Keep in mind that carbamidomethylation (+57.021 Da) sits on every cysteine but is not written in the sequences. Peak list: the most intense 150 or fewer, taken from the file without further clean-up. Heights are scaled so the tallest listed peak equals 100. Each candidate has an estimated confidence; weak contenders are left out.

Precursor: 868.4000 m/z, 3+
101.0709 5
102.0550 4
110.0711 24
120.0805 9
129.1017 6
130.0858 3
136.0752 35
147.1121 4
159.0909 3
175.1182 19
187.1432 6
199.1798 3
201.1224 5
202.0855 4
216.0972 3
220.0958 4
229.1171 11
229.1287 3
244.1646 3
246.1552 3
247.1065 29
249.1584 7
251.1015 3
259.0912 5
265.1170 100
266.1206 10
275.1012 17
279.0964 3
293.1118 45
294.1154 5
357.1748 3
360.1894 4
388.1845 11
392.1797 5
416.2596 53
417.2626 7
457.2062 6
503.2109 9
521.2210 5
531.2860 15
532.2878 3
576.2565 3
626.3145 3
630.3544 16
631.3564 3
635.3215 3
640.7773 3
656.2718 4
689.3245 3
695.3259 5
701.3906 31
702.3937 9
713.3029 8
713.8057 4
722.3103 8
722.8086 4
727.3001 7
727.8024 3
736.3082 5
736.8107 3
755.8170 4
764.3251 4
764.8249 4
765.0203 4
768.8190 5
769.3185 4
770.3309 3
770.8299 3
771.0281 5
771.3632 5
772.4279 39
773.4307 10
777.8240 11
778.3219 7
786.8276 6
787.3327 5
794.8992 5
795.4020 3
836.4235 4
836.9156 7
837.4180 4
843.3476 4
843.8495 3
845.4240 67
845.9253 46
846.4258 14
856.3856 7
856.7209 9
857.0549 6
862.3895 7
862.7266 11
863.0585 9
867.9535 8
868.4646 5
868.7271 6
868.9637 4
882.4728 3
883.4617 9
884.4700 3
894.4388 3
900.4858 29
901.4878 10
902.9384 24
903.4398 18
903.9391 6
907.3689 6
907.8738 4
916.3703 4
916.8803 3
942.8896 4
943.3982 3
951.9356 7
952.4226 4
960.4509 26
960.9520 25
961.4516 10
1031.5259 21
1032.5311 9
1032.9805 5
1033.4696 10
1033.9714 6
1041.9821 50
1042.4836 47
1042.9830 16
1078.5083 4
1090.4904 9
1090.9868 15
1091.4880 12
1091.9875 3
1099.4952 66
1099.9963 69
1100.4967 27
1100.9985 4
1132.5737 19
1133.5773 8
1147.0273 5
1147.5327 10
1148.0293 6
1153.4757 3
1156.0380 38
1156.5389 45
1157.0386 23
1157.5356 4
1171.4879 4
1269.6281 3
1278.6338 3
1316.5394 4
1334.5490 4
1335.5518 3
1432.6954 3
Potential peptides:
#1 EYLDYDDTRYHTMQAAVDAVAR	99%
Precursor error: +0.9 ppm; Intensity explained: 86%; Source protein: Nucleolar complex protein 4 homolog (NOC4L, Q9BVI4); Order not shown by the fragments: E1-Y2, A19-V20
Assignments:
101.0709,immonium Q
102.0550,a1
110.0711,immonium H
136.0752,immonium Y
175.1182,y1
201.1224,internal LD-CO
229.1171,internal LD
229.1287,y2-NH3
246.1552,y2
251.1015,internal DY-CO
265.1170,a2
266.1206,a2 isotope
275.1012,b2-H2O
279.0964,internal DY
293.1118,b2
294.1154,b2 isotope
357.1748,internal AAVD
388.1845,b3-H2O
392.1797,internal YLD
416.2596,y4
417.2626,y4 isotope
503.2109,b4-H2O
521.2210,b4
531.2860,y5
532.2878,y5 isotope
626.3145,y12-H2O 2+
630.3544,y6
631.3564,y6 isotope
635.3215,y12 2+
701.3906,y7
702.3937,y7 isotope
727.3001,b11-H2O 2+
727.8024,b11-H2O 2+ isotope
736.3082,b11 2+
736.8107,b11 2+ isotope
771.0281,y20 3+
771.3632,y20 3+ isotope
772.4279,y8
773.4307,y8 isotope
777.8240,b12-H2O 2+
778.3219,b12-H2O 2+ isotope
786.8276,b12 2+
787.3327,b12 2+ isotope
794.8992,y14 2+
795.4020,y14 2+ isotope
836.4235,y15-H2O 2+
836.9156,y15-NH3 2+
837.4180,y15-NH3 2+ isotope
843.3476,b13-H2O 2+
843.8495,b13-H2O 2+ isotope
845.4240,y15 2+
845.9253,y15 2+ isotope
846.4258,y15 2+ 2nd isotope
862.3895,precursor-H2O 3+
862.7266,precursor-H2O 3+ isotope
863.0585,precursor-H2O 3+ 2nd isotope
882.4728,y9-H2O
883.4617,y9-NH3
884.4700,y9-NH3 isotope
900.4858,y9
901.4878,y9 isotope
902.9384,y16 2+
903.4398,y16 2+ isotope
903.9391,y16 2+ 2nd isotope
907.3689,b14-H2O 2+
907.8738,b14-H2O 2+ isotope
942.8896,b15-H2O 2+
943.3982,b15-H2O 2+ isotope
951.9356,y17-NH3 2+
960.4509,y17 2+
960.9520,y17 2+ isotope
961.4516,y17 2+ 2nd isotope
1031.5259,y10
1032.5311,y10 isotope
1032.9805,y18-H2O 2+
1033.4696,y18-NH3 2+
1033.9714,y18-NH3 2+ isotope
1041.9821,y18 2+
1042.4836,y18 2+ isotope
1042.9830,y18 2+ 2nd isotope
1090.4904,y19-H2O 2+
1090.9868,y19-NH3 2+
1091.4880,y19-NH3 2+ isotope
1091.9875,y19-NH3 2+ 2nd isotope
1099.4952,y19 2+
1099.9963,y19 2+ isotope
1100.4967,y19 2+ 2nd isotope
1100.9985,y19 2+ 3rd isotope
1132.5737,y11
1133.5773,y11 isotope
1147.0273,y20-H2O 2+
1147.5327,y20-NH3 2+
1148.0293,y20-NH3 2+ isotope
1153.4757,b9-H2O
1156.0380,y20 2+
1156.5389,y20 2+ isotope
1157.0386,y20 2+ 2nd isotope
1157.5356,y20 2+ 3rd isotope
1171.4879,b9
1269.6281,y12
1316.5394,b10-H2O
1334.5490,b10
1335.5518,b10 isotope
1432.6954,y13

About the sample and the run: The sample analysed here came from Homo sapiens. Experimental condition: strain: HEK293; material: cells; extract: total proteome; method: SILAC labelling; fraction: 10. The proteins were cleaved with trypsin. Spectra were acquired by HCD fragmentation.